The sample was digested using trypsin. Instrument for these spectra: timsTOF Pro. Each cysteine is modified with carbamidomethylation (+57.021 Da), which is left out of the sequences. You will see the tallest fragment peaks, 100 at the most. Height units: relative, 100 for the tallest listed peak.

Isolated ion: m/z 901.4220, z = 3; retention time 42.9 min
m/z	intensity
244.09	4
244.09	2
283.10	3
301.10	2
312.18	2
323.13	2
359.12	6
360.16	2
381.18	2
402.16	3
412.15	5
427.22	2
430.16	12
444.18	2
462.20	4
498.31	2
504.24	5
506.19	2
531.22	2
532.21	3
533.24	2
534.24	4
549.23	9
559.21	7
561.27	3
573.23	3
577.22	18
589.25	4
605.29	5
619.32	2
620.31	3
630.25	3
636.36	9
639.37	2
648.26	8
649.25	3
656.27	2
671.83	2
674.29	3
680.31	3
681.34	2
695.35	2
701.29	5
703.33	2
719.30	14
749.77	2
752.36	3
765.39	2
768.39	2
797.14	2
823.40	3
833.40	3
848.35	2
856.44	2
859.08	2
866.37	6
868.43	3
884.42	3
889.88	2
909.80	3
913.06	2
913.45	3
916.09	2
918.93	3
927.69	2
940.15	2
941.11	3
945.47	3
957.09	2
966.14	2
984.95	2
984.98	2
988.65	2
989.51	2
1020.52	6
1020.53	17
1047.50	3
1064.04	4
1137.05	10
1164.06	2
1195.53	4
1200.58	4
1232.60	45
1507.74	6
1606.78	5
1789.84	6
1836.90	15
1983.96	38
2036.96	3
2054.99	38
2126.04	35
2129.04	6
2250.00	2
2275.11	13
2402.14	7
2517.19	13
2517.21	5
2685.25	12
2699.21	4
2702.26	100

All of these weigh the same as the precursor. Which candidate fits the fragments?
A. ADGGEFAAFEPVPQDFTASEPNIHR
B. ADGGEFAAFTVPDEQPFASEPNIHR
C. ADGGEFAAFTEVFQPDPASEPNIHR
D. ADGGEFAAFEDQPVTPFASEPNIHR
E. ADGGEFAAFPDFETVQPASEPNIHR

Option C, ADGGEFAAFTEVFQPDPASEPNIHR.

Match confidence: 99%
Annotation:
2702.26 p
1232.60 y11
1983.96 y17
2054.99 y18
2126.04 y19
577.22 b6
1836.90 y16
719.30 b8
430.16 b5
1137.05 y20²⁺
549.23 a6
636.36 y5
648.26 b7
559.21 b6-H2O
2402.14 y21
1507.74 y13
866.37 b9
1020.52 y9
359.12 int. DGGE
1606.78 y14
701.29 b8-H2O
412.15 b5-H2O
504.24 int. EVFQ
1195.53 b12
2036.96 y18-H2O
630.25 b7-H2O
868.43 y15²⁺
283.10 b4-H2O
402.16 a5
848.35 b9-H2O
312.18 y2
381.18 int. PDPA
765.39 y6
671.83 y12-H2O²⁺
244.09 b3